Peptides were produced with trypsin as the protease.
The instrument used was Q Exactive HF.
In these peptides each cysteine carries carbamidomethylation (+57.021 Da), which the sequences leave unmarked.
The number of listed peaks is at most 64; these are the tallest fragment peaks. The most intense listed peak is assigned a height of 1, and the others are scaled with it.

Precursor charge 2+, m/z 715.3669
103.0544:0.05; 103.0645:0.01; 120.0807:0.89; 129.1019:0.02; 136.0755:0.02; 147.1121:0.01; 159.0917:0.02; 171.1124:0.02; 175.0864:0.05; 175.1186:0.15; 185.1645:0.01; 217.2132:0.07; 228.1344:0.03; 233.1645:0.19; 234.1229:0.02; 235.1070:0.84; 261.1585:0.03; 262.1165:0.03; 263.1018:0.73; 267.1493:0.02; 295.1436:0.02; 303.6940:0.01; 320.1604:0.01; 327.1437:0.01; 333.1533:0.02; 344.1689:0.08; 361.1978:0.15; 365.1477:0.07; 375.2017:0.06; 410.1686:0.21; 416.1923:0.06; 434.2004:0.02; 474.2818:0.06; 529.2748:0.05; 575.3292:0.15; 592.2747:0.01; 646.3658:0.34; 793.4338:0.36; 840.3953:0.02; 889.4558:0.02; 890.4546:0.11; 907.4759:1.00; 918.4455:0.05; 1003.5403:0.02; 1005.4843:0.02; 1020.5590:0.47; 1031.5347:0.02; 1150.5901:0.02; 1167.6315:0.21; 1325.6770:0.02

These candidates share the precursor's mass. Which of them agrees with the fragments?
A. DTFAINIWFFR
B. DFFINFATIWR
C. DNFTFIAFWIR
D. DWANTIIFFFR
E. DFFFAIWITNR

It is B, DFFINFATIWR. Tally of matched b and y ions: 1 for A, 11 for B, 2 for C, 1 for D and 5 for E.

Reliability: very high
Fragment assignments:
120.0807,immonium F
159.0917,immonium W
175.1186,y1
228.1344,internal IN
233.1645,internal FI-CO
234.1229,internal NF-CO
235.1070,a2
261.1585,internal FI
262.1165,internal NF
263.1018,b2
267.1493,internal FF-CO
295.1436,internal FF
320.1604,internal FAT
333.1533,internal NFA
344.1689,y2-NH3
361.1978,y2
375.2017,internal FIN
410.1686,b3
434.2004,internal NFAT
474.2818,y3
575.3292,y4
646.3658,y5
793.4338,y6
890.4546,y7-NH3
907.4759,y7
1003.5403,y8-NH3
1020.5590,y8
1167.6315,y9